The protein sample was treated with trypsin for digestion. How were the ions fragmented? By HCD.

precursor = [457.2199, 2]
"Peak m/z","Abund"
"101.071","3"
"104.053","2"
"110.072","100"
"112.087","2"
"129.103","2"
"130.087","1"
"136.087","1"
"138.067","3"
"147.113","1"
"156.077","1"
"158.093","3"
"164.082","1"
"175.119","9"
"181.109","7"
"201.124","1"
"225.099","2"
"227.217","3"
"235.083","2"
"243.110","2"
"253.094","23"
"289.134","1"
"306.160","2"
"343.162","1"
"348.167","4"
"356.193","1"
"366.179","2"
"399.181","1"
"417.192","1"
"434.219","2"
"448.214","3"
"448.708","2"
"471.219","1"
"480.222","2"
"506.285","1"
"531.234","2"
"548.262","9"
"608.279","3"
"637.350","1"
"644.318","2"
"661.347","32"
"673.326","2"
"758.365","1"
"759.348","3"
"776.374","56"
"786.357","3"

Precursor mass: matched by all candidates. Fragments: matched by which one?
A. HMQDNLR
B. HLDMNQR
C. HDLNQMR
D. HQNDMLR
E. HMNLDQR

C, namely HDLNQMR. Per candidate, the matched b and y ions number 2 for A, 4 for B, 10 for C, 2 for D and 2 for E.

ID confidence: high, 99%
Ions assigned:
  175.119 y1+
  306.160 y2+
  434.219 y3+
  548.262 y4+
  661.347 y5+
  776.374 y6+
  253.094 b2+
  366.179 b3+
  480.222 b4+
  608.279 b5+
  158.093 y1-NH3+
  289.134 y2-NH3+
  417.192 y3-NH3+
  531.234 y4-NH3+
  644.318 y5-NH3+
  758.365 y6-H2O+
  759.348 y6-NH3+
  235.083 b2-H2O+
  348.167 b3-H2O+
  225.099 a2+
  448.214 precursor-H2O++
  448.708 precursor-NH3++
  243.110 int. NQ
  343.162 int. DLN
  356.193 int. LNQ
  471.219 int. DLNQ
  101.071 imm. Q
  104.053 imm. M
  110.072 imm. H
  112.087 imm. R-NH3